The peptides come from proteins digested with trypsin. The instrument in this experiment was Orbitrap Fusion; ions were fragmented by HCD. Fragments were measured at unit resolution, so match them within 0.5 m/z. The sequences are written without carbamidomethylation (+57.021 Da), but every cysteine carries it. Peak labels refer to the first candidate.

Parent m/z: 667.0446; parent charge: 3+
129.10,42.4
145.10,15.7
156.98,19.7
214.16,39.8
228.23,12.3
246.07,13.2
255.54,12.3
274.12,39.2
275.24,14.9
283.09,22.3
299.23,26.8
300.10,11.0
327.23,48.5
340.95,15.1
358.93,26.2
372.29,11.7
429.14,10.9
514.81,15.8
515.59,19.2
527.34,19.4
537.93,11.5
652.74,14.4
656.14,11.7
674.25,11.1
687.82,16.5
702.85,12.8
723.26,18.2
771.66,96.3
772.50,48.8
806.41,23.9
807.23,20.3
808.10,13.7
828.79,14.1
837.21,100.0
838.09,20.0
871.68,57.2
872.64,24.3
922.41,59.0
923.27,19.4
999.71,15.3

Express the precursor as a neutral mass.
From (m/z − 1.00728) × 3 we get 1998.112 Da.

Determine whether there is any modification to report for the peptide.
Yes. Mods: carbamylation on the N-terminus.

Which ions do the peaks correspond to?
y9	871.68
y10	999.71
y13^2	687.82
y15^2	771.66
y15^3	514.81
y16^2	837.21
y18^2	922.41
b2	214.16
b3	327.23
a1	129.10
a3	299.23
a5	527.34
b1 or y1-H2O	156.98
y14^2 or b7-NH3	723.26
y9 iso1	872.64

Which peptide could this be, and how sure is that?
#1 [Carbamyl]-IGIMPANIFKPGSVGIVSR | 90%